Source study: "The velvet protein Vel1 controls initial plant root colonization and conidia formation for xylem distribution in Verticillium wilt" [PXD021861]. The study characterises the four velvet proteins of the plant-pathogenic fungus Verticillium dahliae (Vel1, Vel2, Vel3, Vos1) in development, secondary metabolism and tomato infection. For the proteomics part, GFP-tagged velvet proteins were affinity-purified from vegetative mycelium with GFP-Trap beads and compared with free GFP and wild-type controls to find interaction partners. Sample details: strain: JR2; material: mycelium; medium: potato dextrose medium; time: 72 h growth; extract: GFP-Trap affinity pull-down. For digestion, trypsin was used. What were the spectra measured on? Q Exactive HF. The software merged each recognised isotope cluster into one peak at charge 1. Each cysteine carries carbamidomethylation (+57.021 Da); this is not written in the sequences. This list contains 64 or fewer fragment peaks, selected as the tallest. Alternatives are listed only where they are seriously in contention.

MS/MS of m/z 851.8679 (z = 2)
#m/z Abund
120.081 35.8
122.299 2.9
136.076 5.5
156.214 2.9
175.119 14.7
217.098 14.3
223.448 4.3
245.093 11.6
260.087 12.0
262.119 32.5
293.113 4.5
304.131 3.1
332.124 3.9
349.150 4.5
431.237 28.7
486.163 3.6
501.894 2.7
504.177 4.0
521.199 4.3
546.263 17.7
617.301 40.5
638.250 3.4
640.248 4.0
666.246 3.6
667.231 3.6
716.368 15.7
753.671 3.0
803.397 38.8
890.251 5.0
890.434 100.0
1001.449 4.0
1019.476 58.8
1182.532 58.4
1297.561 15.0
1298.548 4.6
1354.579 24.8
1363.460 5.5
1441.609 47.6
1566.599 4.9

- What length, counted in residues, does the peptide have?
  Number of residues: 15.

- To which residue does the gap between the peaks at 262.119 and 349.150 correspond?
  gap=87.031; residue=serine (S); residue mass=87.032

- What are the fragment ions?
  - y1, 175.119
- y3, 431.237
- y4, 546.263
- y5, 617.301
- y6, 716.368
- y7, 803.397
- y8, 890.434
- y9, 1019.476
- y10, 1182.532
- y11, 1297.561
- y12, 1354.579
- y13, 1441.609
- b2, 262.119
- b3, 349.150
- b5, 521.199
- b2-17, 245.093
- b3-17, 332.124
- b5-17, 504.177
- b6-18, 666.246
- b6-17, 667.231
- SGD internal, 260.087
- YE internal, 293.113
- immonium F, 120.081
- immonium Y, 136.076

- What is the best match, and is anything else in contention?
  FNSGDYESSVADQQR (99%)

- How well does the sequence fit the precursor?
  Theoretical m/z 851.8688; mass error -1.1 ppm.

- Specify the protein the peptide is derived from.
  Alpha-1,4 glucan phosphorylase (VDGE_08981, A0A444S5B1), residues 360 to 374; it is shared, with other genes numbering 1.